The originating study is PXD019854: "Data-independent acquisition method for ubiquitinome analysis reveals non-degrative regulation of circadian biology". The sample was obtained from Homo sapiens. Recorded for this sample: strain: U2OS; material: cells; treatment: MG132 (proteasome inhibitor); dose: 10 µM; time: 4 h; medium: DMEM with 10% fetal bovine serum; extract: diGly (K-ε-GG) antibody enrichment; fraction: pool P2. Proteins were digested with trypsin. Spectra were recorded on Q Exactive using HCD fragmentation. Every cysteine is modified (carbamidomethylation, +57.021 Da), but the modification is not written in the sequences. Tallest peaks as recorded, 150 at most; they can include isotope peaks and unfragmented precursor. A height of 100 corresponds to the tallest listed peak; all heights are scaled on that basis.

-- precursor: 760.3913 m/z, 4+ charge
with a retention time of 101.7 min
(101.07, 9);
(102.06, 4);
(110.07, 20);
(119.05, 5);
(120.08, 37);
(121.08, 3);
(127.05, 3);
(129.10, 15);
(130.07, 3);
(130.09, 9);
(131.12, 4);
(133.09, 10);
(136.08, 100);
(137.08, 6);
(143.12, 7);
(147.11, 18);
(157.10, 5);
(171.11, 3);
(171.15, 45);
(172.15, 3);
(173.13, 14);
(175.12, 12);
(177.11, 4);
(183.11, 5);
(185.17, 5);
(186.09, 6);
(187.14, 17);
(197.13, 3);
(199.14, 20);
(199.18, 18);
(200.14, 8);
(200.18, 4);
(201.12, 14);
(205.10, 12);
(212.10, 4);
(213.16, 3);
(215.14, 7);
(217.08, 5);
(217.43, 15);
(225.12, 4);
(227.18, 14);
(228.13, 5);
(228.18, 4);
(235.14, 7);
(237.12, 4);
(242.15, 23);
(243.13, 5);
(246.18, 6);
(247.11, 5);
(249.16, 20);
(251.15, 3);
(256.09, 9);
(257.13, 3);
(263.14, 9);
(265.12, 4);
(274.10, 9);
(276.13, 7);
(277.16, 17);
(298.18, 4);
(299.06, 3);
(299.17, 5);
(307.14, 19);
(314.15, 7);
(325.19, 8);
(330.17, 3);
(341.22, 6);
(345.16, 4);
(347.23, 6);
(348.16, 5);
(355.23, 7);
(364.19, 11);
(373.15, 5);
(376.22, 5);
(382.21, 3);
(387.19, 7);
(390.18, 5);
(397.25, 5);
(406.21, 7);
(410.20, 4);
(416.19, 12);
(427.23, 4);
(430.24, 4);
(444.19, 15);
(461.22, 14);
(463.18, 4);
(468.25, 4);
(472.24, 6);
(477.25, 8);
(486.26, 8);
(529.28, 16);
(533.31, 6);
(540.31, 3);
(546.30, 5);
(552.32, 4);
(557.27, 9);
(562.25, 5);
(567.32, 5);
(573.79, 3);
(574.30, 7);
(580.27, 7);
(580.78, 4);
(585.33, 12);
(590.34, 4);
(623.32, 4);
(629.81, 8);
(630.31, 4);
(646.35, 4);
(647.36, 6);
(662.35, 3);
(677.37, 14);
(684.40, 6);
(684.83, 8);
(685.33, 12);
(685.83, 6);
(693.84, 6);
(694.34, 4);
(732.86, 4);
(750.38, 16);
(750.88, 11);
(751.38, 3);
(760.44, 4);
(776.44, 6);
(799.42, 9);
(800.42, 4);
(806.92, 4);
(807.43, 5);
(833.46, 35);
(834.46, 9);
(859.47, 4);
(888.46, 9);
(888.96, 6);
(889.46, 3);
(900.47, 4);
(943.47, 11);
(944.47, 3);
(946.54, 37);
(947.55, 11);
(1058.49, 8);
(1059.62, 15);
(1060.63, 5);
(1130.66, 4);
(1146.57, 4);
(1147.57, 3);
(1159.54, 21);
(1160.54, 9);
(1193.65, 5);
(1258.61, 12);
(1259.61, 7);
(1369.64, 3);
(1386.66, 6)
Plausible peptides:
1. VVGSELVDTYTVYIIQVTDGSHEWTVK: firm, 99%
PTMs: none
Mass error: +2.5 ppm
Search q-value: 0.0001
Neutral mass: 3037.536 Da
Order taken from the database: G3-L6, Y10-V12, G20-H22
Peaks accounted for: 101.07 -> imm(Q) | 102.06 -> imm(E) | 110.07 -> imm(H) | 129.10 -> y1-H2O | 130.09 -> y1-NH3 | 136.08 -> imm(Y) | 137.08 -> imm(Y) M+1 | 147.11 -> y1 | 171.15 -> a2 | 172.15 -> a2 M+1 | 199.14 -> b2 | 246.18 -> y2 | 256.09 -> internal GSE-H2O | 274.10 -> internal GSE | 325.19 -> b4-H2O | 330.17 -> internal SEL | 341.22 -> internal IQV | 347.23 -> y3 | 355.23 -> internal IIQ | 364.19 -> internal YTV | 376.22 -> internal VYI | 387.19 -> y10(3+) | 533.31 -> y4 | 567.32 -> b6-H2O | 580.27 -> y10(2+) | 580.78 -> y10(2+) M+1 | 585.33 -> b6 | 629.81 -> y11(2+) | 630.31 -> y11(2+) M+1 | 662.35 -> y5 | 684.40 -> b7 | 684.83 -> y12-H2O(2+) | 685.33 -> y12-NH3(2+) | 685.83 -> y12-NH3(2+) M+1 | 693.84 -> y12(2+) | 694.34 -> y12(2+) M+1 | 750.38 -> y13(2+) | 750.88 -> y13(2+) M+1 | 751.38 -> y13(2+) M+2 | 799.42 -> b8 | 800.42 -> b8 M+1 | 806.92 -> y14(2+) | 807.43 -> y14(2+) M+1 | 888.46 -> y15(2+) | 888.96 -> y15(2+) M+1 | 889.46 -> y15(2+) M+2 | 900.47 -> b9 | 943.47 -> y8 | 944.47 -> y8 M+1 | 1058.49 -> y9 | 1146.57 -> b11-H2O | 1147.57 -> b11-H2O M+1 | 1159.54 -> y10 | 1160.54 -> y10 M+1 | 1258.61 -> y11 | 1259.61 -> y11 M+1 | 1369.64 -> y12-NH3 | 1386.66 -> y12
Apparently also in the isolation window: FGANAILGVSLAVCK, 2+, precursor 760.42. Ions: 205.10 -> b2 | 276.13 -> b3 | 307.14 -> y2 | 390.18 -> b4 | 406.21 -> y3 | 461.22 -> b5 | 574.30 -> b6 | 590.34 -> y5 | 677.37 -> y6 | 776.44 -> y7 | 833.46 -> y8 | 946.54 -> y9 | 1059.62 -> y10 | 1130.66 -> y11